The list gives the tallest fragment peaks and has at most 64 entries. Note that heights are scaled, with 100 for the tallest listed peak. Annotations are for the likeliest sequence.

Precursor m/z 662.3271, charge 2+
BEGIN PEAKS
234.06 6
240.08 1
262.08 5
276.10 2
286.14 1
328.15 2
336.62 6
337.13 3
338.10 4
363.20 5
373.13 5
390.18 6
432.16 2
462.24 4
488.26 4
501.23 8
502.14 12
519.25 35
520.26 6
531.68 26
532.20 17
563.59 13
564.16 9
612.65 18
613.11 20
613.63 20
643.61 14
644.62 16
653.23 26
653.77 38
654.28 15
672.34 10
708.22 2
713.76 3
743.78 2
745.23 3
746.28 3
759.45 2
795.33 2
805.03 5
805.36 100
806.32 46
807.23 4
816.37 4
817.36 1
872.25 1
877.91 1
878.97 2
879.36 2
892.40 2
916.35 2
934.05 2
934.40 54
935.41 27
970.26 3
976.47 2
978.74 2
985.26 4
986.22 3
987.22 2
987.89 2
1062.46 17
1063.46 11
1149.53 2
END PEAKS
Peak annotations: 432.16 (y3), 708.22 (y5), 805.36 (y6), 934.40 (y7), 1062.46 (y8), 531.68 (y8++), 262.08 (b2), 390.18 (b3), 519.25 (b4), 745.23 (b6), 892.40 (b7), 1149.53 (b9), 373.13 (b3-NH3), 501.23 (b4-H2O), 502.14 (b4-NH3), 234.06 (a2), 653.77 (parent-H2O++), 520.26 (b4 13C), 806.32 (y6 13C), 935.41 (y7 13C), 1063.46 (y8 13C)
Interpretation: NFKEPEFWAR
Match probability: 99%
Modified residues: none
Precursor mass error: -0.8 ppm
Intensity explained: 61%
Backbone bonds with an ion: 7 of 9
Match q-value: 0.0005

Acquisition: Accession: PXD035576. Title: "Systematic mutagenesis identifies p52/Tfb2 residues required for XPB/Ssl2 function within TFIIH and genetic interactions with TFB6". Species: Saccharomyces cerevisiae. Conditions of this sample: material: Rad3-protein A immunoprecipitate (TFIIH) from whole-cell extract; medium: CSM minus leucine; extract: IgG pull-down, TEV elution, trypsin digest. Digestion was done with trypsin. Instrument of acquisition: Orbitrap Eclipse. Fragment masses are of low resolution, good to about 0.5 m/z.